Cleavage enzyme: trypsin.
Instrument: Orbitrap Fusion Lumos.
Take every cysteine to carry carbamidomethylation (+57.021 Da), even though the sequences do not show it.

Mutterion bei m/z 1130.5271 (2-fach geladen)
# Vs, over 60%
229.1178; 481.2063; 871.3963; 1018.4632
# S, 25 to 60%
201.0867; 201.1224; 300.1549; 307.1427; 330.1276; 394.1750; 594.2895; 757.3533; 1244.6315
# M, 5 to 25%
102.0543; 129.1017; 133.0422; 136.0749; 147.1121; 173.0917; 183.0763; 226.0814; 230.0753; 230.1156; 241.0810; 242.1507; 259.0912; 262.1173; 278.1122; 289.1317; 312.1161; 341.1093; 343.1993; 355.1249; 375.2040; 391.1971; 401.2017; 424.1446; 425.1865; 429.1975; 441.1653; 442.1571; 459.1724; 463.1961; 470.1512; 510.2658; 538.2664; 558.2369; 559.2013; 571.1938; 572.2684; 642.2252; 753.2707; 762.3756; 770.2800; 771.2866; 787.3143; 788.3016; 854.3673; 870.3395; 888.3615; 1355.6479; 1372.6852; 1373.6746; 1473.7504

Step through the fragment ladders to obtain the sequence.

Precursor m/z = 1130.5271, charge = 2+, neutral mass = 2259.040 Da.

y series, read from the C-terminus, starting from water plus a proton (19.018):
y1 147.1121: +128.0943 = K
y2 307.1427: +160.0306 = C(+57.02)
y3 394.1750: +87.0323 = S
y4 481.2063: +87.0313 = S
y5 594.2895: +113.0832 = L/I
y6 757.3533: +163.0638 = Y
y7 871.3963: +114.0430 = N
y8 1018.4632: +147.0669 = F
y10 1244.6315: +226.1683 = maybe L/I + L/I
y11 1372.6852: +128.0537 = Q
y12 1473.7504: +101.0652 = T
Beyond the last y ion, up to the whole peptide (MH+): 786.30 = unidentified residues

b series from the N-terminal end, starting value H+ (1.007):
b2 229.1178: +228.1105 = a gap that could be D + L/I, or E + V, or M + P
b3 300.1549: +71.0371 = A
b4 429.1975: +129.0426 = E
b5 558.2369: +129.0394 = E
b7 787.3143: +229.0774 = a gap that could be D + N
b8 888.3615: +101.0472 = T

Sequence with mass gaps: {228.1105}AEE{229.0774}TQ{226.1683}FNYLSSCK. L stands for leucine or isoleucine, which have the same mass.

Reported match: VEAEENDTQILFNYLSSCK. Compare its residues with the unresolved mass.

Gap 228.1105 -> VE (228.111)
Gap 229.0774 -> ND (229.070)
Gap 226.1683 -> IL (226.168)
The whole peptide comes to 2259.037 Da, against 2259.040 measured.

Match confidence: very high, 99%
Fragment ions: 481.21 (y_4) | 1018.46 (y_8) | 229.12 (b_2) | 871.40 (y_7) | 594.29 (y_5) | 757.35 (y_6) | 307.14 (y_2) | 394.18 (y_3) | 300.15 (b_3) | 1244.63 (y_10) | 330.13 (internal EAE) | 201.09 (internal EA) | 201.12 (a_2) | 259.09 (internal EE) | 312.12 (internal EAE-H2O) | 459.17 (internal EAEE) | 173.09 (internal EA-CO) | 429.20 (b_4) | 1473.75 (y_12) | 375.20 (internal LFN) | 241.08 (internal EE-H2O) | 391.20 (internal NYL) | 262.12 (internal FN) | 463.20 (y_4-H2O) | 102.05 (imm(E)) | 538.27 (internal LFNY) | 1372.69 (y_11) | 147.11 (y_1) | 787.31 (b_7) | 129.10 (y_1-H2O) | 854.37 (y_7-NH3) | 558.24 (b_5) | 401.20 (a_4) | 183.08 (internal EA-H2O) | 230.08 (internal ND) | 133.04 (imm(C(cam))) | 136.07 (imm(Y)) | 278.11 (internal NY) | 242.15 (internal QI) | 289.13 (y_2-H2O) | 343.20 (internal TQI) | 870.34 (b_8-H2O) | 770.28 (b_7-NH3) | 888.36 (b_8)